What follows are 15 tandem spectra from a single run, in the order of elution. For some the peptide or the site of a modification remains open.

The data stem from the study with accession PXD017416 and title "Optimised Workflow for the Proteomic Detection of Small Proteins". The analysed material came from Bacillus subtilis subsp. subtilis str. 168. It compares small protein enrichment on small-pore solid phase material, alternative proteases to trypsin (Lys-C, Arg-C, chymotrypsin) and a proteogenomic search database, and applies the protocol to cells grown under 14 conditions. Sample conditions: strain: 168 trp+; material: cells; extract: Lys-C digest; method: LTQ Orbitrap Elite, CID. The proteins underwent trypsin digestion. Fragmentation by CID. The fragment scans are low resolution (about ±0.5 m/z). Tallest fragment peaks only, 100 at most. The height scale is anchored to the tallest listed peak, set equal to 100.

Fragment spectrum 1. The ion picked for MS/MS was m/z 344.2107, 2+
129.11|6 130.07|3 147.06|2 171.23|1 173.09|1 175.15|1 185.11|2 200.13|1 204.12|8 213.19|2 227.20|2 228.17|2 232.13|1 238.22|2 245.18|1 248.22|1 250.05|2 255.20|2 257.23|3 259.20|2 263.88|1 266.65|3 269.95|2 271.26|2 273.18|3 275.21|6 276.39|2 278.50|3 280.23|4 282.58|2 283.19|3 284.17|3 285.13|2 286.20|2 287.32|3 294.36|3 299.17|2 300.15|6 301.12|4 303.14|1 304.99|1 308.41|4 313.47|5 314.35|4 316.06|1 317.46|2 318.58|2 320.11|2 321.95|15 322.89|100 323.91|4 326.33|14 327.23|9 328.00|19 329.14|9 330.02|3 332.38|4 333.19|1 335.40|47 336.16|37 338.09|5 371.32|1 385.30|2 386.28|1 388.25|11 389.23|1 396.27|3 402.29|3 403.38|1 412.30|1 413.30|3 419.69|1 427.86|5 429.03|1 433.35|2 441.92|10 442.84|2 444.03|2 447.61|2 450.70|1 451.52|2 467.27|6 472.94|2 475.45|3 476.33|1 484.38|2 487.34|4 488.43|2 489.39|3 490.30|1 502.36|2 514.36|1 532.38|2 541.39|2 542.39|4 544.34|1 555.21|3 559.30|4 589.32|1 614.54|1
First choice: AGK[Carbamyl]LAGK
Match confidence: fairly confident, 85%
Alternative assignments: nothing close
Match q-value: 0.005
What each peak is:
| m/z | ion |
|---|---|
| 147.06 | y1 +K |
| 204.12 | y2 +G |
| 275.21 | y3 +A |
| 388.25 | y4 +L |
| 559.30 | y5 +K[Carbamyl] |
| 300.15 | b3 +AGK[Carbamyl] |
| 413.30 | b4 +L |
| 283.19 | b3-17 |
| 467.27 | b5-17 |
| 335.40 | p-18(2+) |
| 389.23 | y4 iso1 |

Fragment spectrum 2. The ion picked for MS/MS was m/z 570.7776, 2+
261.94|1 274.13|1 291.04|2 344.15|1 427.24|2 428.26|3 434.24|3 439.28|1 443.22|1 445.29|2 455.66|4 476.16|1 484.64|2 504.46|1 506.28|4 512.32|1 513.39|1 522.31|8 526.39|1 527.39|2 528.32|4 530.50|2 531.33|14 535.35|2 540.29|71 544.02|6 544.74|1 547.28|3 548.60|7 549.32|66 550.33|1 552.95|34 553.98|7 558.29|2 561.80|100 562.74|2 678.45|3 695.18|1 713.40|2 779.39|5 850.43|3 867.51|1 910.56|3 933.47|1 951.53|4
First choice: unassigned

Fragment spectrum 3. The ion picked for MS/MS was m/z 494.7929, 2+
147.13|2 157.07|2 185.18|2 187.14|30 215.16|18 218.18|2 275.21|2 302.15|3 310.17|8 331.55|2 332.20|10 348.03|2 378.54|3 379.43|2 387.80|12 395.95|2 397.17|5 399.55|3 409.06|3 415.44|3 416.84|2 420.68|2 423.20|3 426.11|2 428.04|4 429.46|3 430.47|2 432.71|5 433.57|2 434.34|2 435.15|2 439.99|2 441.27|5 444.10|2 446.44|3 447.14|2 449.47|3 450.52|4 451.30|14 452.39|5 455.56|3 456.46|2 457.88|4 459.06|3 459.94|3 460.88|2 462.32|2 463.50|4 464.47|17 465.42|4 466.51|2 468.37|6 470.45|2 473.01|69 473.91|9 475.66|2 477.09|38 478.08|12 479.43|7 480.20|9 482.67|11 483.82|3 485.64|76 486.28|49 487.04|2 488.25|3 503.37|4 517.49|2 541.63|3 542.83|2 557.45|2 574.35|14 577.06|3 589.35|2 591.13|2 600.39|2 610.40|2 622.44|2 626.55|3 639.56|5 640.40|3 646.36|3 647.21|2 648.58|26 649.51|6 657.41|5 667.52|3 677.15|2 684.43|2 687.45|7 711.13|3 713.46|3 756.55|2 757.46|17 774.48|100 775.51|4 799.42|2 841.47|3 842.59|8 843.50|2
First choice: TISLAK[Carbamyl]GQK
Match confidence: fairly confident, 90%
Alternative assignments: nothing close
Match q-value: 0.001
What each peak is:
| m/z | ion |
|---|---|
| 147.13 | y1 +K |
| 275.21 | y2 +Q |
| 332.20 | y3 +G |
| 503.37 | y4 +K[Carbamyl] |
| 574.35 | y5 +A |
| 687.45 | y6 +L |
| 774.48 | y7 +S |
| 387.80 | y7(2+) |
| 215.16 | b2 +TI |
| 302.15 | b3 +S |
| 657.41 | b6 +LAK[Carbamyl] |
| 842.59 | b8 +GQ |
| 757.46 | y7-17 |
| 468.37 | b5-18 |
| 187.14 | a2 |
| 485.64 | p-18(2+) |
| 775.51 | y7 iso1 |
| 843.50 | b8 iso1 |

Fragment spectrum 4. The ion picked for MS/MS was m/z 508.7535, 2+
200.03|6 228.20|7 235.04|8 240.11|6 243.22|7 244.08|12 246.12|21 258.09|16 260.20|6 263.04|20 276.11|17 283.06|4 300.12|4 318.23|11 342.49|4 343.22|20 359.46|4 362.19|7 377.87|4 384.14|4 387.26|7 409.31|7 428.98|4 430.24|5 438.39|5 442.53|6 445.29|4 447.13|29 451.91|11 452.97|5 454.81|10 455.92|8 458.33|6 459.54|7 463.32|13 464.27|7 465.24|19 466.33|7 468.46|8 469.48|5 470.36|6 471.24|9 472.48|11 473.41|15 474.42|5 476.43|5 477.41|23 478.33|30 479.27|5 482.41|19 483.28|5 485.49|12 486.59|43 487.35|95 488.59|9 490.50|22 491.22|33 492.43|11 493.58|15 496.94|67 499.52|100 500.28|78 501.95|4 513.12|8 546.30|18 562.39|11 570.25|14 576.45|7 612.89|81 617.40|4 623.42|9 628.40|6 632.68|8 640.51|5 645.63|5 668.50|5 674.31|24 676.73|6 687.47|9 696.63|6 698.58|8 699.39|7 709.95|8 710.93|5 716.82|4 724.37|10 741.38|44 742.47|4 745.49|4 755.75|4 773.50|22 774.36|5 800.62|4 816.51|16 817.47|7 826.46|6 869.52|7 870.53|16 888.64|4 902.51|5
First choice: [Carbamyl]-AEVQVENGK
Match confidence: fairly confident, 85%
Alternative assignments: nothing close
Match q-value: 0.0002
What each peak is:
| m/z | ion |
|---|---|
| 318.23 | y3 +NGK |
| 447.13 | y4 +E |
| 546.30 | y5 +V |
| 674.31 | y6 +Q |
| 773.50 | y7 +V |
| 902.51 | y8 +E |
| 451.91 | y8(2+) |
| 244.08 | b2 +[Carbamyl]-AE |
| 343.22 | b3 +V |
| 471.24 | b4 +Q |
| 570.25 | b5 +V |
| 870.53 | b8 +ENG |
| 430.24 | y4-17 |
| 499.52 | p-18(2+) |
| 774.36 | y7 iso1 |

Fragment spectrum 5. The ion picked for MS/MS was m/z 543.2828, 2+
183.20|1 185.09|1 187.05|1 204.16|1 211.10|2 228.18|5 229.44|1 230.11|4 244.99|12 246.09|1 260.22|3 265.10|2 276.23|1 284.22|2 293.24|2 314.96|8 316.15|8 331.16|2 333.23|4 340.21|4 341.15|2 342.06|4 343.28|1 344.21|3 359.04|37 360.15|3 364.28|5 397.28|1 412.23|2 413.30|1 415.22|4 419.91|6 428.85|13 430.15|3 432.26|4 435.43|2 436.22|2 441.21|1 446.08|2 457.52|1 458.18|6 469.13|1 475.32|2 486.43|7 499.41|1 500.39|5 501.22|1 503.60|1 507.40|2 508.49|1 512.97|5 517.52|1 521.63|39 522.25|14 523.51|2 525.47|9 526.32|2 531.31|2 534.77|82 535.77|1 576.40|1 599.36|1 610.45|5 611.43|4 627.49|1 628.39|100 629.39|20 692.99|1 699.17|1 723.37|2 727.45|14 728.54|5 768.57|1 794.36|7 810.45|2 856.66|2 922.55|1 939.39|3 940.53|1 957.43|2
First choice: [Carbamyl]-ADEVPVREK
Match confidence: fairly confident, 85%
Alternative assignments: nothing close
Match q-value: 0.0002
What each peak is:
| m/z | ion |
|---|---|
| 432.26 | y3 +REK |
| 628.39 | y5 +PV |
| 314.96 | y5(2+) |
| 727.45 | y6 +V |
| 364.28 | y6(2+) |
| 428.85 | y7(2+) +E |
| 486.43 | y8(2+) +D |
| 230.11 | b2 +[Carbamyl]-AD |
| 359.04 | b3 +E |
| 458.18 | b4 +V |
| 939.39 | b8 |
| 415.22 | y3-17 |
| 610.45 | y5-18 |
| 430.15 | a4 |
| 360.15 | b3 iso1 |
| 629.39 | y5 iso1 |
| 728.54 | y6 iso1 |
| 940.53 | b8 iso1 |

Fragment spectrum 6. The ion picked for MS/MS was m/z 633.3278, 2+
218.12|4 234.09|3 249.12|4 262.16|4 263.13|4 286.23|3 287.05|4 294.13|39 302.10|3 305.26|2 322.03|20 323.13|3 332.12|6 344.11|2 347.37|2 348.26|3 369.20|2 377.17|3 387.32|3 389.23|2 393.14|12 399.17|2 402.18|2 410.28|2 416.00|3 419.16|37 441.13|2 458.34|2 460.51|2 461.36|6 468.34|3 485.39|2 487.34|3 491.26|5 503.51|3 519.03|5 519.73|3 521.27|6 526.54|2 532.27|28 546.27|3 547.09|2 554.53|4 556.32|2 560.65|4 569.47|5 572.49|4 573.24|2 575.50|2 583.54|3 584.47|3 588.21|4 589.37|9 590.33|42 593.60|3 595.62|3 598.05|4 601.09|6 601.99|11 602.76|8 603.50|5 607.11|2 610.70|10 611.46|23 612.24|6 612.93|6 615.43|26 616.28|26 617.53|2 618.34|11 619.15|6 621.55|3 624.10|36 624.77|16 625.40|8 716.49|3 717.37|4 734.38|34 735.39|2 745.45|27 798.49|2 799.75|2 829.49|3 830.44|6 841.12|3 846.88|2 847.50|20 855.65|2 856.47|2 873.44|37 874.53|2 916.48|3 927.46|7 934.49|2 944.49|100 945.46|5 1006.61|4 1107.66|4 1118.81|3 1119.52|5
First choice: [Carbamidomethyl]-TYAQNVISNAK
Match confidence: leaning, 80%
Alternative assignments: nothing close
What each peak is:
| m/z | ion |
|---|---|
| 218.12 | y2 +AK |
| 332.12 | y3 +N |
| 419.16 | y4 +S |
| 532.27 | y5 +I |
| 745.45 | y7 +NV |
| 873.44 | y8 +Q |
| 944.49 | y9 +A |
| 322.03 | b2 +[Carbamidomethyl]-TY |
| 393.14 | b3 +A |
| 521.27 | b4 +Q |
| 734.38 | b6 +NV |
| 847.50 | b7 +I |
| 934.49 | b8 +S |
| 1119.52 | b10 +NA |
| 402.18 | y4-17 |
| 927.46 | y9-17 |
| 618.34 | b5-17 |
| 717.37 | b6-17 |
| 829.49 | b7-18 |
| 830.44 | b7-17 |
| 916.48 | b8-18 |
| 294.13 | a2 |
| 624.10 | p-18(2+) |
| 619.15 | b5-17 iso1 |
| 735.39 | b6 iso1 |
| 874.53 | y8 iso1 |
| 945.46 | y9 iso1 |

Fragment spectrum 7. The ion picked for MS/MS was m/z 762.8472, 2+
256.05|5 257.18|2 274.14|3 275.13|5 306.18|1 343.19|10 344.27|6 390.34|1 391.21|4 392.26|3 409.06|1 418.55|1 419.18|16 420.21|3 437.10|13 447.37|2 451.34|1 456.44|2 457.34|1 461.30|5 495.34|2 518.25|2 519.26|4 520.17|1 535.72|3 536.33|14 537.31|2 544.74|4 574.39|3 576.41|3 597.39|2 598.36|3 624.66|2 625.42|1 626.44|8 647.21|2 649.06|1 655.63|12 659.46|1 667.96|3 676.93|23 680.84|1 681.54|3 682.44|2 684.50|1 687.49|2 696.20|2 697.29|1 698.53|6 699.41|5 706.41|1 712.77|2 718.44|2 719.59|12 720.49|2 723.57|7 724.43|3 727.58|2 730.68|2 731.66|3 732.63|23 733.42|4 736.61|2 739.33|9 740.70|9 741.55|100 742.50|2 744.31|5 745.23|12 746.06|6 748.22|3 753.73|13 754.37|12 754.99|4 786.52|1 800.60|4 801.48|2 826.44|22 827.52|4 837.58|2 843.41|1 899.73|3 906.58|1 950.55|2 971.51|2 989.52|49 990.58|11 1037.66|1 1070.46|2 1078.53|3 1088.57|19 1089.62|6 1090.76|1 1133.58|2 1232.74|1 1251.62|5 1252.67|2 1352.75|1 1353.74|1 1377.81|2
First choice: [Carbamyl]-ETYVYSYDADKK
Match confidence: fairly confident, 85%
Alternative assignments: nothing close
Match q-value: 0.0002
What each peak is:
| m/z | ion |
|---|---|
| 275.13 | y2 +KK |
| 461.30 | y4 +AD |
| 576.41 | y5 +D |
| 739.33 | y6 +Y |
| 826.44 | y7 +S |
| 989.52 | y8 +Y |
| 1088.57 | y9 +V |
| 1251.62 | y10 +Y |
| 626.44 | y10(2+) |
| 676.93 | y11(2+) +T |
| 274.14 | b2 +[Carbamyl]-ET |
| 437.10 | b3 +Y |
| 536.33 | b4 +V |
| 971.51 | y8-18 |
| 256.05 | b2-18 |
| 419.18 | b3-18 |
| 518.25 | b4-18 |
| 519.26 | b4-17 |
| 753.73 | p-18(2+) |
| 520.17 | b4-17 iso1 |
| 537.31 | b4 iso1 |
| 827.52 | y7 iso1 |
| 990.58 | y8 iso1 |
| 1089.62 | y9 iso1 |
| 1252.67 | y10 iso1 |

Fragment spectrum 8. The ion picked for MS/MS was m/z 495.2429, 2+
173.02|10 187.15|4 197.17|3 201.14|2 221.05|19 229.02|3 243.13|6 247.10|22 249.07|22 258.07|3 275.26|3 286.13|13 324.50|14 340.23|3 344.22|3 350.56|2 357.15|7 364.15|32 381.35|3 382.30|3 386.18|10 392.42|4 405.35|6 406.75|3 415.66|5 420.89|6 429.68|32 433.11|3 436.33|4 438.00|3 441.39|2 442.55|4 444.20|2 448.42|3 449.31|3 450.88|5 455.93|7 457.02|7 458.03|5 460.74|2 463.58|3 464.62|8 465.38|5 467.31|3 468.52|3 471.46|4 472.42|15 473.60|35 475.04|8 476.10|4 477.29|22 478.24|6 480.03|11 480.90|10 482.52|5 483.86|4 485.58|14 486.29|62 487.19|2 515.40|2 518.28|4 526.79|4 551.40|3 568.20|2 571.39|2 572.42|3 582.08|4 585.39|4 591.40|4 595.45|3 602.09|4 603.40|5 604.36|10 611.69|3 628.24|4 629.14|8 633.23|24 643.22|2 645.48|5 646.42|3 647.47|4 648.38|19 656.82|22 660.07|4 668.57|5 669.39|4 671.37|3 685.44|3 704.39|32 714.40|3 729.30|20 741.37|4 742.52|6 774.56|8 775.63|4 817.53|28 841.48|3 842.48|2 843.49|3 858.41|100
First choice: [Carbamyl]-EIADIEEK
Match confidence: fairly confident, 90%
Alternative assignments: nothing close
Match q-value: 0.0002
What each peak is:
| m/z | ion |
|---|---|
| 405.35 | y3 +EEK |
| 518.28 | y4 +I |
| 633.23 | y5 +D |
| 704.39 | y6 +A |
| 817.53 | y7 +I |
| 173.02 | b1 +[Carbamyl]-E |
| 286.13 | b2 +I |
| 357.15 | b3 +A |
| 472.42 | b4 +D |
| 585.39 | b5 +I |
| 714.40 | b6 +E |
| 843.49 | b7 +E |
| 486.29 | p-18(2+) |

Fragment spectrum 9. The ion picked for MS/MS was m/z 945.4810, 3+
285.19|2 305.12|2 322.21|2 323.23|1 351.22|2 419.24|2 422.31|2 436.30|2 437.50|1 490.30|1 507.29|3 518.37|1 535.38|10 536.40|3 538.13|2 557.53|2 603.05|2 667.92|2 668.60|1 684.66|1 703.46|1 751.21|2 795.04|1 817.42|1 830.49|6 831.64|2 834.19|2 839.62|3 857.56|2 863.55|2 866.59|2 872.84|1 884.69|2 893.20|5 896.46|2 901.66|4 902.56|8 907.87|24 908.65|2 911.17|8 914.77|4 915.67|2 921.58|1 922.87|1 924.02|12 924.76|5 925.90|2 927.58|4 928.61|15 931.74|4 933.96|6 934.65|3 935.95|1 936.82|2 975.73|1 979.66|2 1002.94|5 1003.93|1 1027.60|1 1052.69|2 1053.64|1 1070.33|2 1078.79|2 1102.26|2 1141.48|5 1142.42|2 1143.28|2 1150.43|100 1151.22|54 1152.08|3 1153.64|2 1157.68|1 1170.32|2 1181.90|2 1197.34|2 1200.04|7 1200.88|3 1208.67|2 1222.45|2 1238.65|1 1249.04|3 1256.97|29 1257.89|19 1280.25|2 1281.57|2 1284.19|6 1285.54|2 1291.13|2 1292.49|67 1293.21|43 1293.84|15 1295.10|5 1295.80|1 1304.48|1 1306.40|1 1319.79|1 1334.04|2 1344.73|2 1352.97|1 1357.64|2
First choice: IHANVPVVYYGTGEEN[Deamidated]DFQARNIVK
Match confidence: leaning, 75%
Alternative assignments: IHANVPVVYYGTGEENDFQARN[Deamidated]IVK (doubtful, 10%)
What each peak is (top candidate):
| m/z | ion |
|---|---|
| 667.92 | y11(2+) |
| 1002.94 | y17(2+) |
| 1102.26 | y19(2+) +VV |
| 1150.43 | y20(2+) +P |
| 1200.04 | y21(2+) +V |
| 1256.97 | y22(2+) +N |
| 1292.49 | y23(2+) +A |
| 907.87 | y24(3+) +H |
| 322.21 | b3 +IHA |
| 436.30 | b4 +N |
| 535.38 | b5 +V |
| 830.49 | b8 +PVV |
| 1295.10 | b23(2+) |
| 1344.73 | b24(2+) +V |
| 536.40 | b5 iso1 |
| 831.64 | b8 iso1 |

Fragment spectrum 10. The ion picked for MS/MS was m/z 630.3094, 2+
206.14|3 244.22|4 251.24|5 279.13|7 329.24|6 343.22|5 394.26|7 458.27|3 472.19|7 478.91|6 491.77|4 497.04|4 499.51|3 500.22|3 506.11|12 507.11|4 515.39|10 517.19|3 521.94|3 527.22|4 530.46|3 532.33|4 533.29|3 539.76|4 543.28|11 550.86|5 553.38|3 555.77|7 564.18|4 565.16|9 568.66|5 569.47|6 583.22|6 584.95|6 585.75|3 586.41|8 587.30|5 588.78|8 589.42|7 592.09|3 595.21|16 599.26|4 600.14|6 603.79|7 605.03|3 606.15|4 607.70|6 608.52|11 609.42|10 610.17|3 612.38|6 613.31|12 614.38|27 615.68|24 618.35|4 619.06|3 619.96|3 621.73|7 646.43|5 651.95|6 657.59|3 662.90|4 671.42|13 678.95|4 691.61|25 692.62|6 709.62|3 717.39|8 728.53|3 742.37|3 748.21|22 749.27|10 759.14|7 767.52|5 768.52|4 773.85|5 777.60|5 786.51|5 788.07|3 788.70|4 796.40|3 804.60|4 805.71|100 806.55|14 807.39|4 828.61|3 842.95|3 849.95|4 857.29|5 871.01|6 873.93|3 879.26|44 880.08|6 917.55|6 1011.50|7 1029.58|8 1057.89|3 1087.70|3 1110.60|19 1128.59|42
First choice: [Carbamyl]-EAVEAAGGTAEVI
Match confidence: fairly confident, 85%
Alternative assignments: nothing close
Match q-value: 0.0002
What each peak is:
| m/z | ion |
|---|---|
| 532.33 | y5 |
| 589.42 | y6 +G |
| 646.43 | y7 +G |
| 717.39 | y8 +A |
| 917.55 | y10 +EA |
| 1087.70 | y12 +AV |
| 244.22 | b2 +[Carbamyl]-EA |
| 343.22 | b3 +V |
| 472.19 | b4 +E |
| 543.28 | b5 +A |
| 614.38 | b6 +A |
| 671.42 | b7 +G |
| 1029.58 | b11 |
| 1128.59 | b12 +V |
| 1011.50 | b11-18 |
| 1110.60 | b12-18 |
| 586.41 | a6 |
| 515.39 | a5 or y5-17 |

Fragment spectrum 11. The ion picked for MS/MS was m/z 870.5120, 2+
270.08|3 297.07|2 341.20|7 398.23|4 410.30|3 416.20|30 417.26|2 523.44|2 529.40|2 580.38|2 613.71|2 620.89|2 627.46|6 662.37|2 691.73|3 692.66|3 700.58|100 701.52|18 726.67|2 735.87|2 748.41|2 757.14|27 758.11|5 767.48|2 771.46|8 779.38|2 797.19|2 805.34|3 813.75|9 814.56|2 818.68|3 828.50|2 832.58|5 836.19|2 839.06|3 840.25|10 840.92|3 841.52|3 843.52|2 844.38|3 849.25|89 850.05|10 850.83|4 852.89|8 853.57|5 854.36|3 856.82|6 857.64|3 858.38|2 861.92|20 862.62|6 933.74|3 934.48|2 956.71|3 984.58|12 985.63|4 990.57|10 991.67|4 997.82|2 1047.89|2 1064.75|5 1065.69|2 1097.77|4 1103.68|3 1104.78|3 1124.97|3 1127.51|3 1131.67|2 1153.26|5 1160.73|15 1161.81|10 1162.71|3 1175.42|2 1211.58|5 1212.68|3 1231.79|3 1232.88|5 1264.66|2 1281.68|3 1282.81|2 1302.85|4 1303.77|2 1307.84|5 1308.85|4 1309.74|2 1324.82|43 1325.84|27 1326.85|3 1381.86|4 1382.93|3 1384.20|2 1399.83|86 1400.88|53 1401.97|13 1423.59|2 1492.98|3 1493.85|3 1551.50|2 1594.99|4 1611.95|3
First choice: [Carbamyl]-AIIPAAGLGTRFLPATK
Match confidence: fairly confident, 90%
Alternative assignments: nothing close
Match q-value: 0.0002
What each peak is:
| m/z | ion |
|---|---|
| 416.20 | y4 |
| 529.40 | y5 +L |
| 832.58 | y7 +RF |
| 990.57 | y9 +GT |
| 1103.68 | y10 +L |
| 1160.73 | y11 +G |
| 1231.79 | y12 +A |
| 1302.85 | y13 +A |
| 1399.83 | y14 +P |
| 700.58 | y14(2+) |
| 757.14 | y15(2+) +I |
| 813.75 | y16(2+) +I |
| 341.20 | b3 +[Carbamyl]-AII |
| 580.38 | b6 +PAA |
| 1064.75 | b11 |
| 1324.82 | b13 +FL |
| 1492.98 | b15 +PA |
| 398.23 | y4-18 |
| 1381.86 | y14-18 |
| 1307.84 | b13-17 |
| 410.30 | a4 |
| 417.26 | y4 iso1 |
| 991.67 | y9 iso1 |
| 1065.69 | b11 iso1 |
| 1161.81 | y11 iso1 |
| 1303.77 | y13 iso1 |
| 1308.85 | b13-17 iso1 |
| 1325.84 | b13 iso1 |
| 1382.93 | y14-18 iso1 |
| 1400.88 | y14 iso1 |
| 1493.85 | b15 iso1 |

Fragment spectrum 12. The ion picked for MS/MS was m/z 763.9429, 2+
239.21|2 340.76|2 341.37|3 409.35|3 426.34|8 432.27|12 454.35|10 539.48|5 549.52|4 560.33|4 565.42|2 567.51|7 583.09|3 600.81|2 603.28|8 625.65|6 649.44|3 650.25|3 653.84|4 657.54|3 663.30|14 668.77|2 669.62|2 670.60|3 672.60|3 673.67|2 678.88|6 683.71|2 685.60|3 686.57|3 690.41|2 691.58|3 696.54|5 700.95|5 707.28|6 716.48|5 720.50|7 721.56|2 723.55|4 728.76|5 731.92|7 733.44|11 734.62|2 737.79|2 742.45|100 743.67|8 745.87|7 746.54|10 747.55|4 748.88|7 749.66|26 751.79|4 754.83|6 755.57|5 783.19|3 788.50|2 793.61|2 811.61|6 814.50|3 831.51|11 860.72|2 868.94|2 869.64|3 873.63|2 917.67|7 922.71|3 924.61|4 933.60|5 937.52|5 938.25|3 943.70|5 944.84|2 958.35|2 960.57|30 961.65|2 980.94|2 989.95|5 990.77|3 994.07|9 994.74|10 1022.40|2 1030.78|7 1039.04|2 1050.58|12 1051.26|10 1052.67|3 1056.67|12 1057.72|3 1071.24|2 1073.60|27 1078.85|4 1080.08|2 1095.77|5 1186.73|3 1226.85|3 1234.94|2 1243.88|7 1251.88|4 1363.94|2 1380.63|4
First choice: LGLGLIEDIK[Carbamyl]GVEK
Match confidence: fairly confident, 90%
Alternative assignments: nothing close
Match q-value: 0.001
What each peak is:
| m/z | ion |
|---|---|
| 432.27 | y4 |
| 716.48 | y6 +IK[Carbamyl] |
| 831.51 | y7 +D |
| 960.57 | y8 +E |
| 1073.60 | y9 +I |
| 1186.73 | y10 +L |
| 341.37 | b4 |
| 454.35 | b5 +L |
| 567.51 | b6 +I |
| 696.54 | b7 +E |
| 811.61 | b8 +D |
| 924.61 | b9 +I |
| 1095.77 | b10 +K[Carbamyl] |
| 1251.88 | b12 +GV |
| 814.50 | y7-17 |
| 1056.67 | y9-17 |
| 426.34 | a5 |
| 961.65 | y8 iso1 |
| 1057.72 | y9-17 iso1 |

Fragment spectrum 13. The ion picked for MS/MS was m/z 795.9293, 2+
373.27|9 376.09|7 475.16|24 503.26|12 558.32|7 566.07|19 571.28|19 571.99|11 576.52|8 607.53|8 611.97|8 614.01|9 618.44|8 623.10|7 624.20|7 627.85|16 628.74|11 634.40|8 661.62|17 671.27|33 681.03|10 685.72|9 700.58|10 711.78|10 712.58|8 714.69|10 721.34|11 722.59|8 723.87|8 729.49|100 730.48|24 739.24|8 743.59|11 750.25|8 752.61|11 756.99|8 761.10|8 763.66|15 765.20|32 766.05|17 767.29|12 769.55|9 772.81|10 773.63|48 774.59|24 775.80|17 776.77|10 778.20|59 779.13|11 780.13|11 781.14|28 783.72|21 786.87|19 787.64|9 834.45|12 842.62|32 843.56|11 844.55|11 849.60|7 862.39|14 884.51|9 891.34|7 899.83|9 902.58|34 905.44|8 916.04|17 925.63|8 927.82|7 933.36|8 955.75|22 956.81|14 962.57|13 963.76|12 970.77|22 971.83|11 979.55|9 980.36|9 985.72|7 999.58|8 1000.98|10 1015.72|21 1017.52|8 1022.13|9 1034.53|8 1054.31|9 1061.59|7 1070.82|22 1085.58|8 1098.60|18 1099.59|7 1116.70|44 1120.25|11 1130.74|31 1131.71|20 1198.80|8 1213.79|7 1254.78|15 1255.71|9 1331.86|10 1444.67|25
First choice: [Carbamyl]-AFNVTLENNTALLK
Match confidence: fairly confident, 85%
Alternative assignments: nothing close
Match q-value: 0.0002
What each peak is:
| m/z | ion |
|---|---|
| 373.27 | y3 +LLK |
| 773.63 | y7 |
| 902.58 | y8 +E |
| 1015.72 | y9 +L |
| 1116.70 | y10 +T |
| 739.24 | y13(2+) +FNV |
| 376.09 | b3 +[Carbamyl]-AFN |
| 475.16 | b4 +V |
| 576.52 | b5 +T |
| 1331.86 | b12 |
| 1444.67 | b13 +L |
| 884.51 | y8-18 |
| 558.32 | b5-18 |
| 671.27 | b6-18 |
| 786.87 | p-18(2+) |
| 774.59 | y7 iso1 |

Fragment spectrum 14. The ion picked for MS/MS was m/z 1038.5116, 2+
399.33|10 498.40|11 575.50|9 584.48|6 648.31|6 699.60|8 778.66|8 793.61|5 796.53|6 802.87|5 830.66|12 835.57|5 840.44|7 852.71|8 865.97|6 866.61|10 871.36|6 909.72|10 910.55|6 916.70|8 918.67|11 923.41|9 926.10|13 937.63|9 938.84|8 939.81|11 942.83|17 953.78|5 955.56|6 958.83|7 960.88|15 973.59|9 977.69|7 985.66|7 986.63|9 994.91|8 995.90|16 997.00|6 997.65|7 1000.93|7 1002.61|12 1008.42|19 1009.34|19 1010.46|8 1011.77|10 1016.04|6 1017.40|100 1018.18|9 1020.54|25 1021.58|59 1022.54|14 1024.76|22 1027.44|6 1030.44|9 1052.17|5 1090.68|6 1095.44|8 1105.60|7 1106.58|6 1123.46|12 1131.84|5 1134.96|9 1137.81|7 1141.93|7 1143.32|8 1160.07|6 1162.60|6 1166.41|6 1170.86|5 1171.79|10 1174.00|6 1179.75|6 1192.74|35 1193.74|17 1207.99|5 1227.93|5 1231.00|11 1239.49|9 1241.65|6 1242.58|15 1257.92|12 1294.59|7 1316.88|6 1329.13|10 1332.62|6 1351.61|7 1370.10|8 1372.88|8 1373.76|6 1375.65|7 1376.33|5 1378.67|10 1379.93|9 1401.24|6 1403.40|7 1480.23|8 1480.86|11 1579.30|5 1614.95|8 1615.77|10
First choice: [Carbamyl]-INQVVTWSQAAMEIWEK
Match confidence: tentative, 40%
Alternative assignments: nothing close
What each peak is:
| m/z | ion |
|---|---|
| 575.50 | y4 |
| 835.57 | y6 +ME |
| 1105.60 | y9 +QAA |
| 1192.74 | y10 +S |
| 1378.67 | y11 +W |
| 399.33 | b3 +[Carbamyl]-INQ |
| 498.40 | b4 +V |
| 1241.65 | b11 |
| 1614.95 | b14 +MEI |
| 866.61 | b7-18 |
| 1193.74 | y10 iso1 |

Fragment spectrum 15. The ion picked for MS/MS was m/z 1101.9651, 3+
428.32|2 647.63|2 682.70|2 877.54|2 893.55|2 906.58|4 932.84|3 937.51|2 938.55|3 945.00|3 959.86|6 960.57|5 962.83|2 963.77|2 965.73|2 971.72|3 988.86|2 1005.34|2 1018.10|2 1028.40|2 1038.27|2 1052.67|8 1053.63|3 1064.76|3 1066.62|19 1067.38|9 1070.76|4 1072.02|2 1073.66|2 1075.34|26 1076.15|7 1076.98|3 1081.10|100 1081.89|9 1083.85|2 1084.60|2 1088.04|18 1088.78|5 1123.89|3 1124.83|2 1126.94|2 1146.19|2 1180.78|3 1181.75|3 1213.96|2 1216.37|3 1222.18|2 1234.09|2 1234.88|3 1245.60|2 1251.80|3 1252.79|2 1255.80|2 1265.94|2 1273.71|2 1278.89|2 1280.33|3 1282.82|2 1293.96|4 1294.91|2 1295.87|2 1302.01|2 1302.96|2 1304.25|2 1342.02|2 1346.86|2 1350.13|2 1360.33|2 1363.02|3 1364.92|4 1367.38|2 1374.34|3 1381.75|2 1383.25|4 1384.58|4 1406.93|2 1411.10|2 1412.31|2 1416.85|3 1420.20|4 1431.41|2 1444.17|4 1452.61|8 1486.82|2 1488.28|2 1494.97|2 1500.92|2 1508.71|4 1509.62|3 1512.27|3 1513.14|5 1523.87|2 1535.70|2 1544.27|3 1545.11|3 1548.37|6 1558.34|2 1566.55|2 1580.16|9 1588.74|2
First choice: [Carbamyl]-ALAELPSREGLLSM[Oxidation]LLSVLQAPVRNLALAAK
Match confidence: doubtful, 35%
Alternative assignments: nothing close
What each peak is:
| m/z | ion |
|---|---|
| 1052.67 | y10 |
| 1123.89 | y11 +A |
| 1251.80 | y12 +Q |
| 1364.92 | y13 +L |
| 1180.78 | b11 |
| 1346.86 | y13-18 |
| 1053.63 | y10 iso1 |
| 1124.83 | y11 iso1 |
| 1181.75 | b11 iso1 |
| 1252.79 | y12 iso1 |